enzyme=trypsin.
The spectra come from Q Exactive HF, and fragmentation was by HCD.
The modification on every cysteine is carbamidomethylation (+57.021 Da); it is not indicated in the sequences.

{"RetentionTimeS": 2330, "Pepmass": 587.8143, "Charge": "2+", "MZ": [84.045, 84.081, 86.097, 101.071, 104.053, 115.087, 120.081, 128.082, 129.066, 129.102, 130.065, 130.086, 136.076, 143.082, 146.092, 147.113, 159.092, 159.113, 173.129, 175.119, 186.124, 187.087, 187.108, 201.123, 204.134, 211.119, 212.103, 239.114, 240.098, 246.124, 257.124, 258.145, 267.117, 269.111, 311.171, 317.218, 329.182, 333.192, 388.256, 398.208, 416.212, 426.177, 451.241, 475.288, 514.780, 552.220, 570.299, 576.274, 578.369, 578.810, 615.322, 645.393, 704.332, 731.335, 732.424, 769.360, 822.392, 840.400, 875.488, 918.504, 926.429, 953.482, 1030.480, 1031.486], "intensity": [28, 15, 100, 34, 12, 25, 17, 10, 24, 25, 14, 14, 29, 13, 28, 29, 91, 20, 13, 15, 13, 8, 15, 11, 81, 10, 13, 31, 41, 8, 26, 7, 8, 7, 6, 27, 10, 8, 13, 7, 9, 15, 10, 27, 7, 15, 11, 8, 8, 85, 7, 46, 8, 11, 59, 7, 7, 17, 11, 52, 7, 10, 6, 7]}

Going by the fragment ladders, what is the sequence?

Charge 2+ and m/z 587.8143 put the neutral mass of the precursor at 1173.614 Da.

We read the y series from the C-terminus, starting from water plus a proton (19.018):
y1 147.113: +128.095 = K
y2 204.134: +57.021 = G
y3 317.218: +113.084 = L/I
y4 388.256: +71.038 = A
y5 475.288: +87.032 = S
y7 645.393: +170.105 = tentatively A + V, or G + L/I, order unknown
y8 732.424: +87.031 = S
y9 918.504: +186.080 = W
Subtract the last y ion from the whole peptide (MH+): 256.12 = a mass that would fit Q + Q

From these steps alone: <256.12>WS<170.105>SALGK. Read L as L or I.

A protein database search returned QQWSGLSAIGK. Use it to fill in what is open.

The gap of 256.12 is QQ, calculated 256.117.
The gap of 170.105 is GL, calculated 170.106.
Total: 1173.614 Da calculated, 1173.614 Da from the precursor.

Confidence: 99%
Fragment assignments: 86.097 [imm L/I], 159.092 [imm W], 578.810 [precursor-H2O 2+], 204.134 [y2], 732.424 [y8], 918.504 [y9], 645.393 [y7], 240.098 [b2-NH3], 101.071 [a1], 239.114 [b2-H2O], 147.113 [y1], 84.045 [imm Q-NH3], 475.288 [y5], 317.218 [y3], 257.124 [b2], 129.102 [y1-H2O], 840.400 [b8-H2O], 187.108 [y2-NH3], 84.081 [imm K-NH3], 426.177 [b3-NH3], 130.086 [y1-NH3], 186.124 [y2-H2O], 388.256 [y4], 173.129 [int LS-CO], 201.123 [int LS], 329.182 [int GLSA], 451.241 [y9-NH3 2+], 953.482 [b9-H2O], 769.360 [b7-H2O], 258.145 [int SGL], 514.780 [y10-H2O 2+]